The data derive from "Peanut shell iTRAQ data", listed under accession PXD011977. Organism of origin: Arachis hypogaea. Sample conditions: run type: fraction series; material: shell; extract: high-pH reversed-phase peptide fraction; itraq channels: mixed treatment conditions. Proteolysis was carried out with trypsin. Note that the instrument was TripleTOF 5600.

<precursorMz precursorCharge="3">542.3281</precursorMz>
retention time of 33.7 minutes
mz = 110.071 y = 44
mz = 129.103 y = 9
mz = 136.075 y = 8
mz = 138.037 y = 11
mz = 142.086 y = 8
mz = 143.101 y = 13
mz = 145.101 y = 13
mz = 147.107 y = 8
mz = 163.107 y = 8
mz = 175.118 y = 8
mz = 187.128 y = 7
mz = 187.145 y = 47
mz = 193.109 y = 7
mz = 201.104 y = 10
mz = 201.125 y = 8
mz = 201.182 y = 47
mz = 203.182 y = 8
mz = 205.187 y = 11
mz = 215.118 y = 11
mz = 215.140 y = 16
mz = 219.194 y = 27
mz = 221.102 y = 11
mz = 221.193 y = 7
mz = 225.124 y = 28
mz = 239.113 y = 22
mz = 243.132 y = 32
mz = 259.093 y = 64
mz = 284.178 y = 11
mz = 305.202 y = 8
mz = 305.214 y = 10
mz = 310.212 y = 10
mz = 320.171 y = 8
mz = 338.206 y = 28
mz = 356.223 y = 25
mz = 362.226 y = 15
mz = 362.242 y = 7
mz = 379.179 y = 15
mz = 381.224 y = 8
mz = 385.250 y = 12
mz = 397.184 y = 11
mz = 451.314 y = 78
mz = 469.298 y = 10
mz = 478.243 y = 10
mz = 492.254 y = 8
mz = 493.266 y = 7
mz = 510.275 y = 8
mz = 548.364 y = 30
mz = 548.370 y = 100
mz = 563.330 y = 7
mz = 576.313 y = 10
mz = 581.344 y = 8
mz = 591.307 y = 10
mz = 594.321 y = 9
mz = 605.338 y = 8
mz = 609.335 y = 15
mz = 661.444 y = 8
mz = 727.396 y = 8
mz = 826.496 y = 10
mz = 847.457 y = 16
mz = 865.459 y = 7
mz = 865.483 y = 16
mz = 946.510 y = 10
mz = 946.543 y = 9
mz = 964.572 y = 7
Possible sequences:
1. [Acetyl]-VTILGTHTVIPK[iTRAQ8plex]: 0.99
PTMs: acetylation on the N-terminus and an iTRAQ 8-plex tag on K12 | Molecular formula: C68[13C]7H129N18[15N]O20 | Precursor error: -14.9 ppm | Intensity explained: 42% | Stretches of unproven order: G5-T8
Ions assigned:
y1+	451.314
y2+	548.370
y3+	661.444
b1+	142.086
b2+	243.132
b3+	356.223
b4+	469.298
b8+	865.483
b2-H2O+	225.124
b3-H2O+	338.206
b8-H2O+	847.457
b9-H2O+	946.543
a2+	215.140
internal VIP	310.212
internal GTHT	397.184
imm. H	110.071
tag ion	305.214